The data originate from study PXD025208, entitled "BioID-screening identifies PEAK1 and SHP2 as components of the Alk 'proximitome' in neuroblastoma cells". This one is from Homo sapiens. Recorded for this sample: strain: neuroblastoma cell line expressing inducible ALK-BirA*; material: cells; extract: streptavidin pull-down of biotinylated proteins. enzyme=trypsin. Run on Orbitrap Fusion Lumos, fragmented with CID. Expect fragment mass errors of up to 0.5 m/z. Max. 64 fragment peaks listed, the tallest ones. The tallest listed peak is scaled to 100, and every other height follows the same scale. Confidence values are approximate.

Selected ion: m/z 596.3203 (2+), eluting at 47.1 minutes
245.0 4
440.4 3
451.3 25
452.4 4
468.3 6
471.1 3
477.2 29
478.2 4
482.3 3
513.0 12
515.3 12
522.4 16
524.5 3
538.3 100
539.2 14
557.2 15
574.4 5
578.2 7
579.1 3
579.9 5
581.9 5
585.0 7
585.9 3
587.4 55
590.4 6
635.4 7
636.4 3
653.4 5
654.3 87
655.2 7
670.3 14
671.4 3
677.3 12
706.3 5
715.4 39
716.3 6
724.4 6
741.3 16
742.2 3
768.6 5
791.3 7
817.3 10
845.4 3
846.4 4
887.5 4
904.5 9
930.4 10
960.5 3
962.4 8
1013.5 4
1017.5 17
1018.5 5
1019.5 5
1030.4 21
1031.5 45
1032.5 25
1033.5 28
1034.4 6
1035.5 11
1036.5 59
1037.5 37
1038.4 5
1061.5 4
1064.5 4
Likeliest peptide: [+304.2071]-YADYISR
P(correct): 99%
Modified residues: a TMTpro tag on the N-terminus | Matched intensity: 36% | Protein match: Sentrin-specific protease 2 (SENP2, Q9HC62) | Taxon: Homo sapiens | Neutral mass: 1190.626 Da
Assigned peaks:
ion	m/z
y4	538.3
y6	724.4
b1	468.3
b2	539.2
b3	654.3
b4	817.3
b5	930.4
b6	1017.5
y2-NH3	245.0
y6-H2O	706.3
parent-H2O(2+)	587.4
b3 isotope	655.2
b6 isotope	1018.5